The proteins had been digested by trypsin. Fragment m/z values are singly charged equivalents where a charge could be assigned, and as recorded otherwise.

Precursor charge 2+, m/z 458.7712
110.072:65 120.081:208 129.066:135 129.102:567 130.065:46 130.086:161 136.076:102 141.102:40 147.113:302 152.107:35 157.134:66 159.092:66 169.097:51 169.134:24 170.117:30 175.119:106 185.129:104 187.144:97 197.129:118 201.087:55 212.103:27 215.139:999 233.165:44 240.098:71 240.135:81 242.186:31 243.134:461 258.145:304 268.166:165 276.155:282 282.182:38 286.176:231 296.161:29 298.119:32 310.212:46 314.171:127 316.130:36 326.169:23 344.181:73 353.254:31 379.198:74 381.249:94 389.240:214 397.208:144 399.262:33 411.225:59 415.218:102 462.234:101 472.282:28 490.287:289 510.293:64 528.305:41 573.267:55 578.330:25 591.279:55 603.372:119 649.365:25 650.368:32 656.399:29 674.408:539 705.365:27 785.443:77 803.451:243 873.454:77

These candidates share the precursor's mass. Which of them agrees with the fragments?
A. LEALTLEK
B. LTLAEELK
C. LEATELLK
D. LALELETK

Final answer: A, LEALTLEK.

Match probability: 0.99
Marked peaks:
m/z 215.139: a2
m/z 129.102: y1-H2O
m/z 674.408: y6
m/z 243.134: b2
m/z 258.145: y2-H2O
m/z 147.113: y1
m/z 490.287: y4
m/z 276.155: y2
m/z 803.451: y7
m/z 286.176: a3
m/z 389.240: y3
m/z 130.086: y1-NH3
m/z 314.171: b3
m/z 603.372: y5
m/z 185.129: internal-AL
m/z 415.218: internal-EALT
m/z 785.443: y7-H2O
m/z 344.181: internal-TLE
m/z 157.134: internal-AL-CO
m/z 510.293: b5-H2O
m/z 201.087: internal-EA
m/z 528.305: b5
m/z 399.262: internal-ALTL
m/z 656.399: y6-H2O
m/z 296.161: b3-H2O
m/z 326.169: internal-TLE-H2O